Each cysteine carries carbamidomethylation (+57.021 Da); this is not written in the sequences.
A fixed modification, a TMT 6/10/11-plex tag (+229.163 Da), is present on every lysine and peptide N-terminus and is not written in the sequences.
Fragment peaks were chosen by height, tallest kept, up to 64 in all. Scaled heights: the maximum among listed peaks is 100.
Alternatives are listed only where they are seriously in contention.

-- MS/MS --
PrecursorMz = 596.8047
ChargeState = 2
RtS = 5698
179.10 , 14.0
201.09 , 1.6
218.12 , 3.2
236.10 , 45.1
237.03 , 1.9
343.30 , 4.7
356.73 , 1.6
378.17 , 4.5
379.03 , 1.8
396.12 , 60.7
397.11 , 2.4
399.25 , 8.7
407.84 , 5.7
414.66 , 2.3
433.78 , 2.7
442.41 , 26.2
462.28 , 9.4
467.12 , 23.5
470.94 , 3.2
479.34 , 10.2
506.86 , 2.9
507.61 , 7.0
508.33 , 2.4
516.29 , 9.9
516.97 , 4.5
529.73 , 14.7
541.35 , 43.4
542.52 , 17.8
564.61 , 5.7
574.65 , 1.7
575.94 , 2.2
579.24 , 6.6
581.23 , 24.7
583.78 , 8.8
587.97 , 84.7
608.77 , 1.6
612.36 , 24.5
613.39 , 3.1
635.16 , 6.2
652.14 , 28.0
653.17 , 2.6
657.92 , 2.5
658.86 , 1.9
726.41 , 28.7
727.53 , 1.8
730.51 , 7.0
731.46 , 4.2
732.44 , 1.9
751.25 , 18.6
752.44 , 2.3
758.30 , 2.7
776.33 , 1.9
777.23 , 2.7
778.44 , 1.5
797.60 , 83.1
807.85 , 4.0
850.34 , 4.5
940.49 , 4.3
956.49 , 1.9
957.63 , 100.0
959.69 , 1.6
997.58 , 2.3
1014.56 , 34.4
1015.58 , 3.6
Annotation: 179.10 is y1+; 218.12 is y2-H2O+; 236.10 is y2+; 343.30 is b1+; 378.17 is y3-H2O+; 396.12 is y3+; 397.11 is y3+ isotope; 442.41 is b2+; 467.12 is y4+; 541.35 is b3+; 542.52 is b3+ isotope; 581.23 is y5+; 587.97 is parent-H2O++; 612.36 is b4+; 613.39 is b4+ isotope; 635.16 is y6-NH3+; 652.14 is y6+; 653.17 is y6+ isotope; 726.41 is b5+; 727.53 is b5+ isotope; 751.25 is y7+; 752.44 is y7+ isotope; 797.60 is b6+; 850.34 is y8+; 940.49 is b7-NH3+; 957.63 is b7+; 997.58 is b8-NH3+; 1014.56 is b8+; 1015.58 is b8+ isotope
Putative peptide: LVVANACGC
Posterior probability: 99%
Also possible: n/a
Chemical formula: C46[13C]4H86N13[15N]O15S2 | Mass error: +0.5 ppm | Matched intensity: 82% | Cleavages seen: 8 of 8 | Organism: Paratrimastix pyriformis | Termini: one end was not made by the enzyme

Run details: Organism of origin: Paratrimastix pyriformis. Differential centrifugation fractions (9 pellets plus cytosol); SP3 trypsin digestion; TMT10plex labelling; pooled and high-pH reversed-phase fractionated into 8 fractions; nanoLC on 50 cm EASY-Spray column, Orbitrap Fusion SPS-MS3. Digestion protease: trypsin. The spectra come from Orbitrap Fusion, and fragmentation was by CID. Fragments were measured at unit resolution, so match them within 0.5 m/z.